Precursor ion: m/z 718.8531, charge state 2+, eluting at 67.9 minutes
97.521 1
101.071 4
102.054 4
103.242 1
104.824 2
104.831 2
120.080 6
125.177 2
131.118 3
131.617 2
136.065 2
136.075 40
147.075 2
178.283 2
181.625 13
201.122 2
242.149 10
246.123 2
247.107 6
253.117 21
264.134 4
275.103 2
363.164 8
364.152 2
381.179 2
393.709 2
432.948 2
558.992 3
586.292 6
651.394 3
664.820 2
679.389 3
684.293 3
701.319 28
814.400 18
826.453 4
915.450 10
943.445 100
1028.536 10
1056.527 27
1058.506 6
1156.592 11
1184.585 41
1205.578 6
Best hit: RLNSDDLEIQYA
Match confidence: high, 99%
Alternative assignments: none found
Modified residues: none | Elemental formula: C61H97N17O23 | Calculated mass: 1435.6943 Da | Error: -1.9 ppm | Matched intensity: 80% | Neutral mass: 1435.692 Da | Termini: one end was not made by the enzyme
Fragment annotation: Imm-Q at 101.071, Imm-E at 102.054, Imm-Y at 136.075, internal-IQ at 242.149, y2 at 253.117, y3-18 at 363.164, y3-17 at 364.152, y3 at 381.179, b5 at 586.292, b6-17 at 684.293, b6 at 701.319, b7 at 814.400, a8 at 915.450, b8 at 943.445, a9 at 1028.536, b9 at 1056.527, a10 at 1156.592, b10 at 1184.585

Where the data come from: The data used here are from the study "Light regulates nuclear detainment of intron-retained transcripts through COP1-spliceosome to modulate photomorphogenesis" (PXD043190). In terms of species, the sample is from Arabidopsis thaliana. The sample: genotype: DCS1 overexpression (YFP tag); treatment: immunoprecipitation bait DCS1 (YFP tag). For digestion, trypsin was used. Which instrument and fragmentation? Orbitrap Fusion and HCD.